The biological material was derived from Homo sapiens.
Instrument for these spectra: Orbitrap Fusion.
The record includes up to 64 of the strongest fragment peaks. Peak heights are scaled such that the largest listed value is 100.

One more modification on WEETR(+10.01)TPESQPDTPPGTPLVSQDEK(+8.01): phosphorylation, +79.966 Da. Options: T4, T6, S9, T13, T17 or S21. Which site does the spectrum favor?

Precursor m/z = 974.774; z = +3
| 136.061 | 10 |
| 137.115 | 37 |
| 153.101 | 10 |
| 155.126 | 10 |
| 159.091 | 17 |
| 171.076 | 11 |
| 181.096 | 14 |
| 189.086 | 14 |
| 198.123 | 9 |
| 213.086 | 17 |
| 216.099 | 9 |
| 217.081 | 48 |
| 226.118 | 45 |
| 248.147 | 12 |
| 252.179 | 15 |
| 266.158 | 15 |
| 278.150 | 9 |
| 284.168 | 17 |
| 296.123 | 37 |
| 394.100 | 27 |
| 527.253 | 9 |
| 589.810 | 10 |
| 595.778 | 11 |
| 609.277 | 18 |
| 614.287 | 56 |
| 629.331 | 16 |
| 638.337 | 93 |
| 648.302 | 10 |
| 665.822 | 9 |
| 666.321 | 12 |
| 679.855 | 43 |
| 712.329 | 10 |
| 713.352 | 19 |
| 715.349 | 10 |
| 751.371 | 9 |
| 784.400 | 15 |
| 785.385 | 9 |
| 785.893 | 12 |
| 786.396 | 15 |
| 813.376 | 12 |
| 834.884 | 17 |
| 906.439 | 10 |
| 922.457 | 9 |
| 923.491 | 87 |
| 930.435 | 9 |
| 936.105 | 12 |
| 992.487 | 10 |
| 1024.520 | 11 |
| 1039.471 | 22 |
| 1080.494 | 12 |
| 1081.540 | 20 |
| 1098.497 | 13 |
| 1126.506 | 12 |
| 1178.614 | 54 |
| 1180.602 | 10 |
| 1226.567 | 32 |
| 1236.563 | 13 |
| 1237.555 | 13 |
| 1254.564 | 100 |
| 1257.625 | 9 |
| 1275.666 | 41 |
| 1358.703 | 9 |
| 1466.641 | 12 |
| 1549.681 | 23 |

Evidence: y_15++ at 834.884, b_9 at 1126.506 and b_10 at 1254.564. Fits T13. Does not fit S9. On the basis of y_12++ at 638.337, y_11 at 1178.614 and y_12 at 1275.666, the site that fits is T13, not T17. The modification must be on T13, not on T6, to fit y_15++ at 834.884, b_8 at 1039.471 and b_10 at 1254.564. The site is T13, that is, WEETR(+10.01)TPESQPDT(+79.97)PPGTPLVSQDEK(+8.01).

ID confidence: 0.99
Annotated peaks:
  137.115 y_1-H2O
  155.126 y_1
  159.091 imm(W)
  189.086 int ES-CO
  198.123 int QP-CO
  213.086 int PD
  216.099 int SQ
  217.081 int ES
  226.118 int QP
  266.158 y_2-H2O
  284.168 y_2
  394.100 int PDT(+79.97)
  527.253 y_4
  589.810 y_11++
  614.287 y_5
  629.331 y_12-H2O++
  638.337 y_12++
  679.855 y_13-H3PO4++
  712.329 b_5
  713.352 y_6
  785.385 a_6
  785.893 y_15-H3PO4++
  786.396 y_15-H3PO4++ iso1
  813.376 b_6
  834.884 y_15++
  923.491 y_8
  1039.471 b_8
  1098.497 a_9
  1126.506 b_9
  1178.614 y_11
  1226.567 a_10
  1254.564 b_10
  1275.666 y_12
  1358.703 y_13-H3PO4
  1466.641 b_12
  1549.681 b_13-H3PO4